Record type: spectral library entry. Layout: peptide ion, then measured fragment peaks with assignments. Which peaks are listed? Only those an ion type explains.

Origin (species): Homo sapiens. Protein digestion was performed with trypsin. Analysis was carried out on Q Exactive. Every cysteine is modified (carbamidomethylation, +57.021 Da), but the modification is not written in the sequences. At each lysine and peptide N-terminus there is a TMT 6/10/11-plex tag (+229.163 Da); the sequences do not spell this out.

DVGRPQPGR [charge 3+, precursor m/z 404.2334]
112.087	398 imm. R-NH3
158.092	275 y1-NH3
175.118	810 y1
215.113	160 y2-NH3
230.169	633 tag ion
277.655	136 y5^2+
312.165	435 y3-NH3
329.192	1000 y3
345.196	615 b1
416.271	146 a2
433.750	850 y8^2+
440.226	186 y4-NH3
441.752	253 b6^2+
444.263	235 b2
501.285	252 b3
554.302	706 y5
640.359	359 b4-NH3
750.397	158 y7-NH3
Confidence: 0.99

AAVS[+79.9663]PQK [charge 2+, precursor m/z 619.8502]
230.169	1000 tag ion
273.211	156 a1
301.206	269 b1
344.248	106 a2
372.243	330 b2
376.275	281 y1
471.310	143 b3
487.304	38 y2-NH3
504.334	32 y2
540.332	226 b4-H3PO4
570.859	585 precursor-H3PO4^2+
601.385	284 y3
670.407	76 y4-H3PO4
765.444	40 b6-H3PO4
769.476	57 y5-H3PO4
840.510	61 y6-H3PO4
Confidence: 0.99

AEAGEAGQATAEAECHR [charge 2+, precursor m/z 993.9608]
110.071	480 imm. H
175.119	744 y1
230.170	1000 tag ion
273.212	243 a1
298.097	122 CH internal
301.207	505 b1
402.255	270 a2
430.248	588 b2
455.183	171 y3-NH3
501.285	143 b3
558.309	215 b4
659.356	189 a5
672.286	293 y5
687.350	440 b5
758.385	236 b6
943.466	289 b8
Confidence: 0.99

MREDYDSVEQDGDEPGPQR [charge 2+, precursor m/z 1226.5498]
155.081	72 PG internal
175.119	285 y1
226.118	125 PQ internal
230.170	233 tag ion
283.140	60 GPQ internal
286.150	81 y2-NH3
361.210	106 b1
380.192	107 PGPQ internal
382.217	55 y3-H2O
383.204	58 y3-NH3
400.228	71 y3
440.226	65 y4-NH3
457.251	95 y4
500.284	90 b2-NH3
517.310	112 b2
537.278	195 y5-NH3
554.303	1000 y5
665.337	161 y6-H2O
683.346	423 y6
744.356	175 b4-NH3
761.379	363 b4
855.392	284 y8
1022.444	197 b6-NH3
1039.467	293 b6
1218.026	74 precursor-NH3^2+
1413.621	82 y13
1414.634	115 y13 isotope
Confidence: 0.99

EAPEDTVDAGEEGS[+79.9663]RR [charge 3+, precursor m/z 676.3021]
112.087	186 imm. R-NH3
173.128	140 TV-CO internal
175.118	760 y1
201.123	83 TV internal
227.102	99 PE internal
229.134	116 y4-H3PO4^2+
230.169	644 tag ion
293.655	127 y5-H3PO4^2+
331.217	162 y2
342.128	198 PED internal
359.211	443 b1
402.254	162 a2
422.205	641 y8-H3PO4^2+
430.248	854 b2
457.261	102 y4-H3PO4
479.721	85 y9-H3PO4^2+
579.778	156 y11-H3PO4^2+
628.347	84 a4
643.641	231 precursor-H3PO4^3+
656.344	344 b4
750.336	94 y14-H3PO4^2+
771.368	1000 b5
843.406	106 y8-H3PO4
854.404	206 b6-H2O
872.417	363 b6
958.432	104 y9-H3PO4
Confidence: 0.99

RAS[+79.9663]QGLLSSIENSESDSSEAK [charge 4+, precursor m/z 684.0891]
157.060	165 SS-H2O internal
175.071	91 SS internal
189.086	112 SE-CO internal
199.070	158 SE-H2O internal
202.081	59 NS internal
203.065	123 SD internal
217.081	185 SE internal
226.081	102 EN-H2O internal
230.169	456 tag ion
244.092	66 EN internal
263.667	73 b3-H3PO4^2+
327.696	126 b4-H3PO4^2+
356.207	86 b5-H3PO4^2+
376.274	768 y1
386.270	59 b1
405.195	228 b5^2+
412.749	140 b6-H3PO4^2+
447.311	1000 y2
461.737	432 b6^2+
469.290	131 b7-H3PO4^2+
512.806	116 b8-H3PO4^2+
518.279	413 b7^2+
526.328	141 b3-H3PO4
552.789	334 b8-H2O^2+
556.322	217 b9-H3PO4^2+
558.343	111 y3-H2O
561.794	62 b8^2+
576.353	390 y3
596.306	236 a3
612.864	107 b10-H3PO4^2+
652.847	199 b10-H2O^2+
663.385	422 y4
677.386	193 b11-H3PO4^2+
726.372	159 b11^2+
734.404	90 b12-H3PO4^2+
734.906	95 b12-H3PO4^2+ isotope
750.416	243 y5
783.393	53 b12^2+
865.441	108 y6
952.473	165 y7
Confidence: 0.99